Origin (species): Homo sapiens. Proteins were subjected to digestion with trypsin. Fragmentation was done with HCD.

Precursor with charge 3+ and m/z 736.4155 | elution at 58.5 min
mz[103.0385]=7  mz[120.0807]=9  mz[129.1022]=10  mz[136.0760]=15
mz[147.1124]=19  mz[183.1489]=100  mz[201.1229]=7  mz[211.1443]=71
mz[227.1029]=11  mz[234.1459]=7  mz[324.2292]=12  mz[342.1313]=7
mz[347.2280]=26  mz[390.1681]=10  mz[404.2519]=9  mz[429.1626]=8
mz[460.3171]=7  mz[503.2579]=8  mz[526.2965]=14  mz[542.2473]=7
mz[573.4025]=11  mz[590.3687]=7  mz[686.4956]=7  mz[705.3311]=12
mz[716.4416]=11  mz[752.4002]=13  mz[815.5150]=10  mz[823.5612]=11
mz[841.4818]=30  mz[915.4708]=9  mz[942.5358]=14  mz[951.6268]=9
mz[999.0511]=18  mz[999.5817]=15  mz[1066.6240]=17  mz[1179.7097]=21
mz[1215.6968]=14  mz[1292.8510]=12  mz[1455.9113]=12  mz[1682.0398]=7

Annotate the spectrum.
[(147.1124, "y1 +K"), (347.2280, "y3 +SI"), (460.3171, "y4 +I"), (573.4025, "y5 +L"), (1066.6240, "y9"), (1179.7097, "y10 +L"), (590.3687, "y10²⁺"), (841.4818, "y14²⁺"), (999.0511, "y17²⁺ +ISD"), (211.1443, "b2 +PI"), (324.2292, "b3 +I"), (526.2965, "b5 +SD"), (129.1022, "y1-H2O"), (183.1489, "a2"), (201.1229, "int. IS"), (227.1029, "int. PE"), (342.1313, "int. DPE"), (390.1681, "int. PEY"), (429.1626, "int. SDPE"), (136.0760, "imm(Y)")]

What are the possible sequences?
1. PIISDPEYLLDQHILISIK (99%)

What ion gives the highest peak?
m/z 183.1489: a2, the first 2 residues (PI), charge 1+, minus CO.

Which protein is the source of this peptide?
Phosphatidylinositol 3,4,5-trisphosphate 5-phosphatase 1 (INPP5D, Q92835), residues 789 to 807.

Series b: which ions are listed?
b2, b3 and b5.